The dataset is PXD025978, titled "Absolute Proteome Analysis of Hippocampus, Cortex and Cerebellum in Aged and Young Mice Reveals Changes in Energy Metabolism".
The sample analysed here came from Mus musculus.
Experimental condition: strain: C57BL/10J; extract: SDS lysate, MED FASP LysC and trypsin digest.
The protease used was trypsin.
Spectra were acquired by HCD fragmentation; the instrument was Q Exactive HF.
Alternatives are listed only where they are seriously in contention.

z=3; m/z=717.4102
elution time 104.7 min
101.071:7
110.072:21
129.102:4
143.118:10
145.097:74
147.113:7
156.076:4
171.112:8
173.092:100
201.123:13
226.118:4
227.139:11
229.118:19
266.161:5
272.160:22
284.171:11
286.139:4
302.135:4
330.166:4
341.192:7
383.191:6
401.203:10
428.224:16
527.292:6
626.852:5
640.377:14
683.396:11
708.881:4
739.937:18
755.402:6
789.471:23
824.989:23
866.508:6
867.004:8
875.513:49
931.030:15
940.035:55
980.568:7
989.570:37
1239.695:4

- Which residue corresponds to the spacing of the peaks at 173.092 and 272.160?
  Between the peaks lies a gap of 99.068, matching valine (V), for which the residue mass is 99.068.

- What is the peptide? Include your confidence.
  {"TAVETAVLLLRIDDIVSGHK": "99%"}

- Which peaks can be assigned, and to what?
  y(1)+: 147.113
y(2)+: 284.171
y(3)+: 341.192
y(4)+: 428.224
y(5)+: 527.292
y(6)+: 640.377
y(7)+: 755.402
y(11)++: 626.852
y(12)++: 683.396
y(13)++: 739.937
y(14)++: 789.471
y(15)++: 824.989
y(16)++: 875.513
y(17)++: 940.035
y(18)++: 989.570
b(2)+: 173.092
b(3)+: 272.160
b(4)+: 401.203
y(1)-H2O+: 129.102
y(2)-H2O+: 266.161
y(16)-H2O++: 866.508
y(16)-NH3++: 867.004
y(17)-H2O++: 931.030
y(18)-H2O++: 980.568
b(4)-H2O+: 383.191
a(2)+: 145.097
int(AV-CO): 143.118
int(AV): 171.112
int(VE-CO): 201.123
int(VE): 229.118
int(ETA): 302.135
int(VET): 330.166
immonium H: 110.072

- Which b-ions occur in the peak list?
  b2, b3 and b4.

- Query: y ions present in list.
  y1, y2, y3, y4, y5, y6, y7, y11, y12, y13, y14, y15, y16, y17 and y18.

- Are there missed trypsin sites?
  Yes; the enzyme missed 1, after R11.

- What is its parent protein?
  T-complex protein 1 subunit gamma (Cct3, P80318), residues 508 to 527.